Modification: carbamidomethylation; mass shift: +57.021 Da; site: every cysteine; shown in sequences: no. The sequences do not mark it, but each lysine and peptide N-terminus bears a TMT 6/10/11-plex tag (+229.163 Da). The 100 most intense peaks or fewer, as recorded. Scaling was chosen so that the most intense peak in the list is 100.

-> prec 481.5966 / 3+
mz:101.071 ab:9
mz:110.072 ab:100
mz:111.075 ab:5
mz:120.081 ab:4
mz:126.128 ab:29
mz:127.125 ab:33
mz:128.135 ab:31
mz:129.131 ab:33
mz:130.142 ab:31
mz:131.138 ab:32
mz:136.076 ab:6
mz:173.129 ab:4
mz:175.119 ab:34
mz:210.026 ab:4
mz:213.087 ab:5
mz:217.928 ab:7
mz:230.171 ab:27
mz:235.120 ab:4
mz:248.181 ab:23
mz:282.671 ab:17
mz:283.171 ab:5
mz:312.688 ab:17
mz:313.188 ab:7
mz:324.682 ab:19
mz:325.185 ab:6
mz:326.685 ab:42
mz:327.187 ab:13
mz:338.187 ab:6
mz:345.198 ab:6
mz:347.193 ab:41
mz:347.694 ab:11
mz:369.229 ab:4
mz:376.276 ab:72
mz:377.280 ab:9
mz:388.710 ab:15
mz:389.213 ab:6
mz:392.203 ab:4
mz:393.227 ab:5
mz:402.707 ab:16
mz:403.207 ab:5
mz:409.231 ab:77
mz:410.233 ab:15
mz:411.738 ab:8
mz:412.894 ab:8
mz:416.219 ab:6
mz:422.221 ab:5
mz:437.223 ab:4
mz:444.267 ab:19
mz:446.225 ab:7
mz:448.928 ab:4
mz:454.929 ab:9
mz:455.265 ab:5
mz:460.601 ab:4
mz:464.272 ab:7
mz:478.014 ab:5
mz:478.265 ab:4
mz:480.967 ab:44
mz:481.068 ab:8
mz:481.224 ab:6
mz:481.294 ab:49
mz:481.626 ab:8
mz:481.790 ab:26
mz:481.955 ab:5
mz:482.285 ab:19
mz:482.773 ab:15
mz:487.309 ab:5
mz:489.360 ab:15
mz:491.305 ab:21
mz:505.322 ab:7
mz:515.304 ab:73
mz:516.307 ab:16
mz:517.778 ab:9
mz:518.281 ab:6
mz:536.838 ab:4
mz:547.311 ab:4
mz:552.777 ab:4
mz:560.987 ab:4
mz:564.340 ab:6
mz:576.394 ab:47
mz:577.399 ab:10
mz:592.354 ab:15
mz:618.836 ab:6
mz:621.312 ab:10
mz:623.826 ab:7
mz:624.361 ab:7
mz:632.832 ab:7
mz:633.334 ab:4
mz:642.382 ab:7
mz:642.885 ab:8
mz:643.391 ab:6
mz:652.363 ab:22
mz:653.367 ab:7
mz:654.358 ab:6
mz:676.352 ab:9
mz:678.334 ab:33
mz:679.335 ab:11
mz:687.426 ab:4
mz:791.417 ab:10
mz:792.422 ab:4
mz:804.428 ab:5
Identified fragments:
immonium H 110.072
immonium H isotope 111.075
reporter 126.128
reporter 127.125
reporter 128.135
reporter 129.131
reporter 130.142
reporter 131.138
y1 175.119
int PD 213.087
cleaved tag 230.171
int PH 235.120
b4^2 326.685
b4^2 isotope 327.187
b1 345.198
y3-NH3 392.203
y3 409.231
y3 isotope 410.233
b6^2 411.738
b2 444.267
a3 487.309
b3 515.304
b3 isotope 516.307
b8^2 517.778
b8^2 isotope 518.281
y5 621.312
b4 652.363
b4 isotope 653.367
y6 678.334
y6 isotope 679.335
y7 791.417
y7 isotope 792.422
Top hit: DVAHLGPDPHR (99%)
Modified residues: only the fixed ones
Calculated monoisotopic mass: 1441.7629 Da
Precursor error: +3.5 ppm
Bond coverage: 8 of 10
From protein: Dihydropyrimidinase-related protein 2 (Dpysl2, A0A8I6ANE0)
Protein's organism: Rattus norvegicus
Order not fixed by the main ion series: P7-D8, P9-H10

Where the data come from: Sampled organism(s): Rattus norvegicus. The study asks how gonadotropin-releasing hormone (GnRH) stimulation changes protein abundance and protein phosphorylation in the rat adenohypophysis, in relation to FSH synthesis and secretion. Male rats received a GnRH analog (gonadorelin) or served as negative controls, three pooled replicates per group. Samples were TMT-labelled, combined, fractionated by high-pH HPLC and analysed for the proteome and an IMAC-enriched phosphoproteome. Sample conditions: material: adenohypophysis; multiplexed conditions: negative control and GnRH (gonadorelin) treated. Digestion of the proteins employed trypsin. The fragmentation method was HCD, and the measurements were made on Q Exactive HF.